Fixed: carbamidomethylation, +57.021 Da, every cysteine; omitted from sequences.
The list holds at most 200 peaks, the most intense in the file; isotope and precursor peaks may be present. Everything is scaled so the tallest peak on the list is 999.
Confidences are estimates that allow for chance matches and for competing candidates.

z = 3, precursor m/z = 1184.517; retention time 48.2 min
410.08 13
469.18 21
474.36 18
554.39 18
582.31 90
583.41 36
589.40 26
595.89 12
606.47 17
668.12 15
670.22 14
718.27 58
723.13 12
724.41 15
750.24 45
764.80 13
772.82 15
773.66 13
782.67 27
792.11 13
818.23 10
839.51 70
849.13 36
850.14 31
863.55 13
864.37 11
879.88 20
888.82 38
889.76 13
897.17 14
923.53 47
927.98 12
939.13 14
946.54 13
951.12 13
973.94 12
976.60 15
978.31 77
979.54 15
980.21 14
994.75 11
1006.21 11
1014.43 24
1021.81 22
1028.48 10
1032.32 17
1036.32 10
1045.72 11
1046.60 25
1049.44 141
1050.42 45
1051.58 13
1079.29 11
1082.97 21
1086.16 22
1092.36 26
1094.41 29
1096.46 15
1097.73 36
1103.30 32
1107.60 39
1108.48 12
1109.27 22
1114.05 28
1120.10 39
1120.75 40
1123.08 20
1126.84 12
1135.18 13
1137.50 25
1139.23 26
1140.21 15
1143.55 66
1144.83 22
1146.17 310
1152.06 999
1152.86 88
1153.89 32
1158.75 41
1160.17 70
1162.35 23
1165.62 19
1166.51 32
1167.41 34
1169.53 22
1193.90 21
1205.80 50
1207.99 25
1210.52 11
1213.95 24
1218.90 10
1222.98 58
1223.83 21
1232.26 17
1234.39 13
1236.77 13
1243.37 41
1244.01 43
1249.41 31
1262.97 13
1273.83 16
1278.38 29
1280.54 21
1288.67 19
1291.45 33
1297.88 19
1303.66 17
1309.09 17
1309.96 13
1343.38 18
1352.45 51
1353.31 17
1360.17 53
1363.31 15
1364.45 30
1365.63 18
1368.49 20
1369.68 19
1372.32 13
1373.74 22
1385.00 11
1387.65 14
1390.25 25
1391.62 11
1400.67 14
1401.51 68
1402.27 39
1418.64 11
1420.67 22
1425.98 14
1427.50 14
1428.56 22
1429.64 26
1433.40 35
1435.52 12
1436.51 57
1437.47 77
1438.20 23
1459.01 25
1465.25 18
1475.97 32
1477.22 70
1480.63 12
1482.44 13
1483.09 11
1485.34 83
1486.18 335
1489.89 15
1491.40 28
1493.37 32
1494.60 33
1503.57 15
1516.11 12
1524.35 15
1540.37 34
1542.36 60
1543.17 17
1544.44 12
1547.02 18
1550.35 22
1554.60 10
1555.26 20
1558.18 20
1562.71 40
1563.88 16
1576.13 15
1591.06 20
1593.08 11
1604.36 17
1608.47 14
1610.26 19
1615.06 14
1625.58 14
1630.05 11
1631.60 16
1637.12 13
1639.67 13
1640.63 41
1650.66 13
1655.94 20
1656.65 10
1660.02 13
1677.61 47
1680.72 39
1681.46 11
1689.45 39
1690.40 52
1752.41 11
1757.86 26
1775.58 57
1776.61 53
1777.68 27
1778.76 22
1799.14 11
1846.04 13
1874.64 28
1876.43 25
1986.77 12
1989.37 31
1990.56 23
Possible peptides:
* KLGGLLPAGGENGPEATDVS[+79.9663]DEDEAAEMEDEAVR | fairly confident
Modifications: phosphorylation on S20; Bond coverage: 13 of 33; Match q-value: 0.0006; Protein: 1-phosphatidylinositol 4,5-bisphosphate phosphodiesterase delta-1 (Plcd1, Q8R3B1); Position in protein: 441-474; Measured neutral mass: 3550.529 Da
Explained peaks: b5+ = 469.18 | b6+ = 582.31 | b6+ isotope = 583.41 | y6+ = 718.27 | b20-H3PO4++ = 923.53 | y8+ = 978.31 | y9+ = 1049.44 | y9+ isotope = 1050.42 | b22++ = 1094.41 | b12+ = 1107.60 | b12+ isotope = 1108.48 | y20++ = 1146.17 | b24-H3PO4++ = 1167.41 | y22++ = 1222.98 | y11+ = 1249.41 | y12+ = 1364.45 | y12+ isotope = 1365.63 | y26++ = 1401.51 | y28-H3PO4++ = 1436.51 | y28++ = 1485.34 | b31-H3PO4++ = 1555.26 | b17+ = 1562.71 | b17+ isotope = 1563.88 | y15-H3PO4+ = 1677.61 | y15+ = 1775.58 | y16+ = 1874.64

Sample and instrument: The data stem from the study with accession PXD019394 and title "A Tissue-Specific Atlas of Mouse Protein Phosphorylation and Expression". Sample origin: Mus musculus. Sample conditions: run type: fraction series; material: testis; extract: phosphopeptides, SCX-IMAC enrichment; fraction: 9. The digest was prepared with trypsin. Acquisition details: instrument LTQ Orbitrap, fragmentation CID. Fragments were measured at unit resolution, so match them within 0.5 m/z.